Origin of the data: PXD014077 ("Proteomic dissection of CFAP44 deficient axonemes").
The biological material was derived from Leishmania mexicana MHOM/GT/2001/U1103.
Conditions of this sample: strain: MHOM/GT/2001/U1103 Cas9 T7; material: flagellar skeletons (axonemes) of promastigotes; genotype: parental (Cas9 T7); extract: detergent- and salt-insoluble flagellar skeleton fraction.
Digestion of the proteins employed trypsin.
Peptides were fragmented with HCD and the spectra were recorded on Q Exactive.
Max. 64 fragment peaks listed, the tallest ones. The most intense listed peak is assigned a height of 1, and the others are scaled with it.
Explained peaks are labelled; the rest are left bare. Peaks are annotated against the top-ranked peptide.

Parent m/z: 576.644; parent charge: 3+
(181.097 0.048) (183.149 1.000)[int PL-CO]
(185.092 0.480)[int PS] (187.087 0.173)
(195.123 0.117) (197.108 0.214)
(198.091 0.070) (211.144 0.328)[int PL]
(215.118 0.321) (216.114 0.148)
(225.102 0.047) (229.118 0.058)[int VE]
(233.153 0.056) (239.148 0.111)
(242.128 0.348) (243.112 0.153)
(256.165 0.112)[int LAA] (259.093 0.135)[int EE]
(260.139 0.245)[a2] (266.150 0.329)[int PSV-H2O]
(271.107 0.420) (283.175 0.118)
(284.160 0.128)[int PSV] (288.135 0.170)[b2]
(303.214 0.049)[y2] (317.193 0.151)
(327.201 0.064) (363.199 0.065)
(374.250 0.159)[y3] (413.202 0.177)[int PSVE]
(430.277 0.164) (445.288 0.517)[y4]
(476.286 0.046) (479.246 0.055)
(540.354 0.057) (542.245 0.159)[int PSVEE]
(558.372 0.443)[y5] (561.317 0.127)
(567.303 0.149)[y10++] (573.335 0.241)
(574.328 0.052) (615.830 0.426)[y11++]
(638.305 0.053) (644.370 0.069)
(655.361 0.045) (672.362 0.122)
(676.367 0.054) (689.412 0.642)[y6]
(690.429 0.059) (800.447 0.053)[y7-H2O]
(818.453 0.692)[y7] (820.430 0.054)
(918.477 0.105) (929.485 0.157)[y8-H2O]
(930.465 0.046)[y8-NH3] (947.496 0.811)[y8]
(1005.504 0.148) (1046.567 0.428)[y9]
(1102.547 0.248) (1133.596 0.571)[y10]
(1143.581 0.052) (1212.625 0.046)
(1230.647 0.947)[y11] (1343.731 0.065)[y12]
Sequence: WTPLPSVEEMLAARK
Confidence: confident, 99%
Calculated monoisotopic mass: 1726.9076 Da
Cleavages seen: 12 of 14
Source protein: Serine/threonine-protein kinase (LMXM_25_2340, E9AXW8)
Measured neutral mass: 1726.910 Da